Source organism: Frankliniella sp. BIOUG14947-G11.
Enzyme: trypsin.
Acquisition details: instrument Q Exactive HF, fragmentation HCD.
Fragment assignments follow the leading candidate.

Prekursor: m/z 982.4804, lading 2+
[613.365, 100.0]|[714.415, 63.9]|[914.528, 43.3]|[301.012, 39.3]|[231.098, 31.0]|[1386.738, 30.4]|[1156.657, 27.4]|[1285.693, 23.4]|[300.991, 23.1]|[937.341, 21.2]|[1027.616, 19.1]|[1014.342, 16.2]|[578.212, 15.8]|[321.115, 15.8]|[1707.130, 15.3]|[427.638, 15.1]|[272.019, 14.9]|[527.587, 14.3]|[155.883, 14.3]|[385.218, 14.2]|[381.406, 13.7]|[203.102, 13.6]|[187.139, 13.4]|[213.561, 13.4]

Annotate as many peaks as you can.
613.365 -> y(5), 714.415 -> y(6), 914.528 -> y(7), 1027.616 -> y(8), 1156.657 -> y(9), 1285.693 -> y(10), 1386.738 -> y(11), 231.098 -> b(2), 578.212 -> b(5), 937.341 -> b(8), 385.218 -> y(3)-H2O, 203.102 -> a(2)

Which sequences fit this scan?
TEMSETEEIK[Lactyl]TPLQQK, probability 0.90

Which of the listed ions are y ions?
y5, y6, y7, y8, y9, y10 and y11.

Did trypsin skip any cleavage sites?
None.

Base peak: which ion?
At m/z 613.365 the ion is y(5), which denotes the last 5 residues (PLQQK), charge 1+.